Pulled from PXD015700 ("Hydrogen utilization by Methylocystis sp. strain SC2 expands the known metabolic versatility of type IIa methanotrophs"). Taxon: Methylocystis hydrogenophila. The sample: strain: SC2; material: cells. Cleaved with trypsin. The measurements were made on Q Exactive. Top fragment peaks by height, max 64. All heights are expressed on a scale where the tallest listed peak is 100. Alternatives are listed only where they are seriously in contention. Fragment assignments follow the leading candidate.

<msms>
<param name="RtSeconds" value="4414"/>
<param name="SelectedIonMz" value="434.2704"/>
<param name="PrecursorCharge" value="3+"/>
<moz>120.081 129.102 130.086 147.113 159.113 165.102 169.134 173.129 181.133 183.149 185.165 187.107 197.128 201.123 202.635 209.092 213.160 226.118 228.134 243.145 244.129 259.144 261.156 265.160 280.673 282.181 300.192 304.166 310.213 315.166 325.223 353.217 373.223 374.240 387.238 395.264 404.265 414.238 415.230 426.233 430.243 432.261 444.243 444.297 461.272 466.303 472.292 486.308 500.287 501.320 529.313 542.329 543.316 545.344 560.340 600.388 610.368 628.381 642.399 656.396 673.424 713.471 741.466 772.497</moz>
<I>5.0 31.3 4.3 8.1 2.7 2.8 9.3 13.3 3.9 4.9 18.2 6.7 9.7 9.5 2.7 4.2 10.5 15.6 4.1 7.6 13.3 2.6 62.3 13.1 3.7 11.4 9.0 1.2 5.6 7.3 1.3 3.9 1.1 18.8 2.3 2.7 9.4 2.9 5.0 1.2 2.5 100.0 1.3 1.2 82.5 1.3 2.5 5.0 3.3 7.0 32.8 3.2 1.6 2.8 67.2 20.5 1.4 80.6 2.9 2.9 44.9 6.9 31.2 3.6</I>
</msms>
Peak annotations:
147.113,y1
261.156,y2
374.240,y3
461.272,y4
560.340,y5
280.673,y5(2+)
673.424,y6
772.497,y7
432.261,b4
529.313,b5
265.160,b5(2+)
628.381,b6
741.466,b7
129.102,y1-H2O
130.086,y1-NH3
243.145,y2-H2O
244.129,y2-NH3
444.243,y4-NH3
542.329,y5-H2O
543.316,y5-NH3
656.396,y6-NH3
259.144,b2-NH3
415.230,b4-NH3
610.368,b6-H2O
404.265,a4
501.320,a5
600.388,a6
713.471,a7
159.113,VS-CO internal
169.134,VP-CO internal
173.129,SI-CO internal
185.165,VL-CO internal
187.107,VS internal
197.128,VP internal
201.123,SI internal
213.160,VL internal
228.134,IN internal
282.181,LVS-H2O internal
300.192,LVS internal
304.166,FGV internal
310.213,PVL internal
315.166,SIN internal
353.217,GVPV internal
120.081,F immonium
Candidate: KFGVPVLVSINK (95%)
PTMs: none | Elemental formula: C62H105N15O15 | Error: -1.6 ppm | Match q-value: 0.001 | Observed mass: 1299.789 Da | Residues the ladder does not order: K1-V4